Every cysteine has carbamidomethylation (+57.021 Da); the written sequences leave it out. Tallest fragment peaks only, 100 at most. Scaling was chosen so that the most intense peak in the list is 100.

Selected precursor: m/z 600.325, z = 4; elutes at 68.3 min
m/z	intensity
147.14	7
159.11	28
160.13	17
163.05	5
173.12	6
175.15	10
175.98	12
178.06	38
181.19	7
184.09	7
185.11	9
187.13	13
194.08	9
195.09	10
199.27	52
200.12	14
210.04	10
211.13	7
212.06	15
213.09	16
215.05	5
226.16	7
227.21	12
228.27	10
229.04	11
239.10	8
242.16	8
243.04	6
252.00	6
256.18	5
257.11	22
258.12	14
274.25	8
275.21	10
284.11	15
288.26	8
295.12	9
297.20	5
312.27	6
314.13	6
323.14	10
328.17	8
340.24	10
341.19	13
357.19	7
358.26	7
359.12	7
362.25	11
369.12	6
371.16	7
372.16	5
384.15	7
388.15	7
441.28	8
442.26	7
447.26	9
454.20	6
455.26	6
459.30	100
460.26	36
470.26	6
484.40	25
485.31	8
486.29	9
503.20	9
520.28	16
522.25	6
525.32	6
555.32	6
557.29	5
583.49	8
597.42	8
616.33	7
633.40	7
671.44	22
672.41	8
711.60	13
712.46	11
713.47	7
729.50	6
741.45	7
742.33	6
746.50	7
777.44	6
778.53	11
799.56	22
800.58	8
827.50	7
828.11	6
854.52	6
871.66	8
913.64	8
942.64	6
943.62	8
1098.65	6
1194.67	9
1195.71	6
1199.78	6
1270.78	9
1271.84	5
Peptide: LLNNKYPDAVATWLKPDPSQK
How sure: 99%
PTMs: none
Chemical formula: C110H172N28O32
Theoretical neutral mass: 2397.2692 Da
Matched intensity: 38%
Bonds covered: 14 of 20
Residues whose order the peaks leave open: D8-V10, A11-T12, W13-L14, P16-D17
Assignments: 147.14: y1; 159.11: imm(W); 199.27: a2; 227.21: b2; 257.11: y2-H2O; 275.21: y2; 341.19: b3; 362.25: y3; 441.28: y4-H2O; 455.26: b4; 459.30: y4; 460.26: y4 isotope; 557.29: y5-NH3; 583.49: b5; 671.44: y6; 672.41: y6 isotope; 729.50: b6-NH3; 746.50: b6; 778.53: y14++; 799.56: y7; 1098.65: y9; 1270.78: y11; 1271.84: y11 isotope

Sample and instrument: Digestion: trypsin. Precursor fragmentation: HCD. Fragment tolerance: 0.5 m/z.